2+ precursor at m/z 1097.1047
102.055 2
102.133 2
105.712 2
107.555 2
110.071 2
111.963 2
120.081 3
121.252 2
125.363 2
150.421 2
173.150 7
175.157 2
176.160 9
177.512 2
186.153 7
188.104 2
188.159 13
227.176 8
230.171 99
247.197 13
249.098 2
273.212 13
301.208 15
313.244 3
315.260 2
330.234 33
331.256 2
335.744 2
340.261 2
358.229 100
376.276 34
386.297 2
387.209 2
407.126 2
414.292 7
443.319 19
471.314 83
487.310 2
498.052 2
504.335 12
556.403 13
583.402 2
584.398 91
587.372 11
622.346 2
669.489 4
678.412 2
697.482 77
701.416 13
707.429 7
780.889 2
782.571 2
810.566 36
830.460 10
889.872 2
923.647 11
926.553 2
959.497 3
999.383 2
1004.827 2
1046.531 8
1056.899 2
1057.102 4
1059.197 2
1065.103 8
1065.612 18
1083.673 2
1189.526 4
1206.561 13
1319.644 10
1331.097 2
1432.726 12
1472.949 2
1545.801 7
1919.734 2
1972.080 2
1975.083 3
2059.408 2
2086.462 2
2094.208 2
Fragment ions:
376.276 → y1
504.335 → y2
358.229 → b1
471.314 → b2
584.398 → b3
697.482 → b4
810.566 → b5
923.647 → b6
1083.673 → b7
487.310 → y2-17
587.372 → y3-64
701.416 → y4-64
830.460 → y5-64
959.497 → y6-64
1046.531 → y7-64
1206.561 → y8-64
1319.644 → y9-64
1432.726 → y10-64
330.234 → a1
443.319 → a2
556.403 → a3
669.489 → a4
782.571 → a5
1065.103 → precursor-64(2+)
227.176 → int. LL
340.261 → int. LLL
387.209 → int. LLC[Carbamidomethyl]
102.055 → imm E
230.171 → intact tag
1065.612 → precursor-64(2+) iso1
Ranking:
#1 [TMT6plex]-QLLLLLC[Carbamidomethyl]SEENM[Oxidation]QK[TMT6plex] (confidence 99%)
PTMs: a TMT 6/10/11-plex tag on the N-terminus, carbamidomethylation on C7, oxidation on M12 and a TMT 6/10/11-plex tag on K14
Chemical formula: C89[13C]8H167N21[15N]2O29S2
Theoretical neutral mass: 2192.1951 Da
Explained intensity: 80%
Backbone bonds with an ion: 9 of 13
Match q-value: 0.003

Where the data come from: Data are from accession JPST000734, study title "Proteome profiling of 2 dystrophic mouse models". The sample was sourced from Mus musculus. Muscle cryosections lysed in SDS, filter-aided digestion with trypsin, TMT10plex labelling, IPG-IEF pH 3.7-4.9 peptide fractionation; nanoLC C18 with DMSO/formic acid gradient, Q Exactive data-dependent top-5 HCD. The sample: strain: C57BL/6 background; material: tibialis anterior muscle; health: mixed: healthy and Duchenne muscular dystrophy models; time: 16 weeks of age; multiplexed genotypes: wild type, mdx, mdx52 (3 mice each); fraction: IEF fraction 57. Proteins were cut into peptides with trypsin. Instrument and fragmentation method: Q Exactive, HCD.